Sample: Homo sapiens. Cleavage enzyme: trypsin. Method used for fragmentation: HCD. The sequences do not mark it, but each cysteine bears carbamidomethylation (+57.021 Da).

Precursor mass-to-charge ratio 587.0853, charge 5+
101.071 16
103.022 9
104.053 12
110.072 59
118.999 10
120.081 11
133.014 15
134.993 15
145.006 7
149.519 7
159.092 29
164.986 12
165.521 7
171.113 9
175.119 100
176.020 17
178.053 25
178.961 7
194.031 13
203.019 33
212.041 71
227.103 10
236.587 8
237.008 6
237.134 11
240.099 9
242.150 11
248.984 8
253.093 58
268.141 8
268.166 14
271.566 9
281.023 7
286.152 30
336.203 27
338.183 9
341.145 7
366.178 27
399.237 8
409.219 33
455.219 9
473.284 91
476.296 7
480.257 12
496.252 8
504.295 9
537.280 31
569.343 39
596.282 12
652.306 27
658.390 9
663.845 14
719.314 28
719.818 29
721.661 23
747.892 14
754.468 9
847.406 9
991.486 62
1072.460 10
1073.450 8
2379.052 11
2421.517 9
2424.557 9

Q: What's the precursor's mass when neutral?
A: M = (m/z − 1.00728) × 5 = 2930.390 Da.

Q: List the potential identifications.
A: DHLTAATHWASMDPAVVHPELN[+0.9840]GAAYR
Estimated confidence: 0.99

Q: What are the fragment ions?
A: 175.119 -> y1 | 991.486 -> y9 | 110.072 -> imm. H | 253.093 -> b2 | 409.219 -> y3 | 537.280 -> y5 | 159.092 -> imm. W | 719.818 -> b13++ 13C | 719.314 -> b13++ | 652.306 -> y6 | 366.178 -> b3 | 336.203 -> int. VVH | 747.892 -> y14++ | 663.845 -> y12++ | 268.166 -> int. PAV | 480.257 -> y4 | 596.282 -> b11++ | 104.053 -> imm. M | 237.134 -> int. VH | 227.103 -> int. PE | 338.183 -> y2 | 171.113 -> int. AV | 847.406 -> b8 | 504.295 -> int. PAVVH | 496.252 -> y9++

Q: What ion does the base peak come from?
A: The signal at m/z 175.119 corresponds to y1, namely the last residue (R), charge 1+.

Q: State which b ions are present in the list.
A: b2, b3, b8, b11 and b13.

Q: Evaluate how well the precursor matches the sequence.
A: The calculated m/z is 587.0827, so the error is +4.5 ppm.